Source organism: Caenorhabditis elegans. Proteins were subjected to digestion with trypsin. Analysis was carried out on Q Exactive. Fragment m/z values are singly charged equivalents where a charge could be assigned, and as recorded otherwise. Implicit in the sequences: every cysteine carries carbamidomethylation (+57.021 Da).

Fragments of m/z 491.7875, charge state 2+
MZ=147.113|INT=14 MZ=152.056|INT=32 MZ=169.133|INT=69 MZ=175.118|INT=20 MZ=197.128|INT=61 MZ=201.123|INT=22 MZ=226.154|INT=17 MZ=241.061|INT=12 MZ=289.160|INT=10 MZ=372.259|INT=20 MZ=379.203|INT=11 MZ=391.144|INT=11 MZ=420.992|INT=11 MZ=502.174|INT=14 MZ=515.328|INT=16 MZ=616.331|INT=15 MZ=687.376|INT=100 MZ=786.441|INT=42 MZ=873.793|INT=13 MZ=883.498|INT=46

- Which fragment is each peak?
  175.118 y1+; 515.328 y5+; 687.376 y7+; 786.441 y8+; 883.498 y9+; 197.128 b2+; 169.133 a2+

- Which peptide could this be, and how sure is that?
  VPVGDGLLGR
Match confidence: 0.99

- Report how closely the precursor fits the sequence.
  Since the calculated m/z is 491.7876, the error works out to -0.3 ppm.

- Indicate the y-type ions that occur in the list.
  y1, y5, y7, y8 and y9.

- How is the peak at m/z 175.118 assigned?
  Peak m/z 175.118 -> y1+: the last residue (R), charge 1+.